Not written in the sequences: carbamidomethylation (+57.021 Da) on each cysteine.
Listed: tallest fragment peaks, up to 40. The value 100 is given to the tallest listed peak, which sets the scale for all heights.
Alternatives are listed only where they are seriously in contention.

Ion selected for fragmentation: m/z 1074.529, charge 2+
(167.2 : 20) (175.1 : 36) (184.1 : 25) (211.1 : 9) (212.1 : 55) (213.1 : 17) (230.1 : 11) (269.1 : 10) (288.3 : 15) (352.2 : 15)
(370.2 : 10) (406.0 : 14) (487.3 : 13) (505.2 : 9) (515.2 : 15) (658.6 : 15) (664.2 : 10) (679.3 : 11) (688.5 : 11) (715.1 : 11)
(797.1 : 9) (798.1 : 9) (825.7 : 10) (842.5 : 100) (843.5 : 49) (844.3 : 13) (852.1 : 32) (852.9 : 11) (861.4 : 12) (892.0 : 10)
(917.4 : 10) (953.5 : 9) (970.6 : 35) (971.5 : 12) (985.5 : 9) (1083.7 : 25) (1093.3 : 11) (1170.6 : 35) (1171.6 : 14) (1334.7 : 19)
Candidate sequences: {"YAPNPGGGTYSLQPSPCLLR": "very likely, 90%"}
Mods: only the fixed ones; Calculated mass: 2147.0470 Da; Bonds covered: 7 of 19; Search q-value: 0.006; Species: Rattus norvegicus; Neutral mass: 2147.043 Da
Peak annotations: y1 +R at 175.1; y2 +L at 288.3; y7 at 842.5; y8 +Q at 970.6; y9 +L at 1083.7; y10 +S at 1170.6; y16++ at 852.1; y8-NH3 at 953.5; a5 at 515.2; y11-H2O++ or y5 at 658.6; y7 isotope at 843.5; y8 isotope at 971.5; y10 isotope at 1171.6

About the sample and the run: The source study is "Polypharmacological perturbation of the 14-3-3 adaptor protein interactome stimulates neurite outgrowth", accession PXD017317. The sample was prepared from Rattus norvegicus. The sample: material: cortical neuron lysate; time: 7 days in vitro; extract: GST-14-3-3 epsilon pull-down. The digesting enzyme was trypsin. These spectra were measured on Orbitrap Fusion. The fragment scans are low resolution (about ±0.5 m/z).